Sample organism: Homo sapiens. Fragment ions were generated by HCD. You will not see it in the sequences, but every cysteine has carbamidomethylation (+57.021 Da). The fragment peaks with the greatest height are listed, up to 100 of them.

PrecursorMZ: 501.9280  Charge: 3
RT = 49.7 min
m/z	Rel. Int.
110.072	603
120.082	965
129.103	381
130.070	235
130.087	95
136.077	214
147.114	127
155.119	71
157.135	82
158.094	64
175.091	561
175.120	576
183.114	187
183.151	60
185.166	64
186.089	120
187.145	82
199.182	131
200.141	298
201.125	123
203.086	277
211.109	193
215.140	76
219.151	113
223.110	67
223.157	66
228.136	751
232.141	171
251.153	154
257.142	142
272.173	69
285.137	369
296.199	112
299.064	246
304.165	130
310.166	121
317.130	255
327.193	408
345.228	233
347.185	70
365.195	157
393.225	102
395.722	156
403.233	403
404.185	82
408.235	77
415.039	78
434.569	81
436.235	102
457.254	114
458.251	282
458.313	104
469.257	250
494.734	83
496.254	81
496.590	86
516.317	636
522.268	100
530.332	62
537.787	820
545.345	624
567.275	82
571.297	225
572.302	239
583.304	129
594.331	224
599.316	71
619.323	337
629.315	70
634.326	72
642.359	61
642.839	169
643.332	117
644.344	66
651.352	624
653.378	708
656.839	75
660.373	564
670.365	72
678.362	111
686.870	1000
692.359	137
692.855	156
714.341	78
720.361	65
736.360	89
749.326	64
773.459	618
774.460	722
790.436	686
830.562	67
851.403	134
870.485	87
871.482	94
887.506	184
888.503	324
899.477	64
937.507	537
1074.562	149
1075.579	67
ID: MANLHFHHLVER
Confidence: very high
Other contenders: none
Modified residues: none | Molecular formula: C67H102N22O16S | Error: +3.8 ppm | Intensity explained: 58% | Backbone bonds with an ion: 11 of 11 | Protein match: F-box only protein 15 (FBXO15, Q8NCQ5) | Organism: Homo sapiens | Precursor neutral mass: 1502.762 Da
Fragment ions: 175.120 [y1], 304.165 [y2], 403.233 [y3], 516.317 [y4], 653.378 [y5], 327.193 [y5++], 790.436 [y6], 395.722 [y6++], 937.507 [y7], 469.257 [y7++], 1074.562 [y8], 537.787 [y8++], 594.331 [y9++], 651.352 [y10++], 434.569 [y10+++], 686.870 [y11++], 458.251 [y11+++], 203.086 [b2], 317.130 [b3], 567.275 [b5], 714.341 [b6], 851.403 [b7], 494.734 [b8++], 158.094 [y1-NH3], 642.839 [y10-NH3++], 678.362 [y11-NH3++], 175.091 [a2], 496.254 [parent-NH3+++], 186.089 [int. AN], 200.141 [int. NL-CO], 223.157 [int. LH-CO], 228.136 [int. NL], 251.153 [int. LH], 257.142 [int. HF-CO], 285.137 [int. HF], 365.195 [int. NLH], 436.235 [int. ANLH], 110.072 [imm H], 120.082 [imm F], 496.590 [parent-NH3+++ M+1]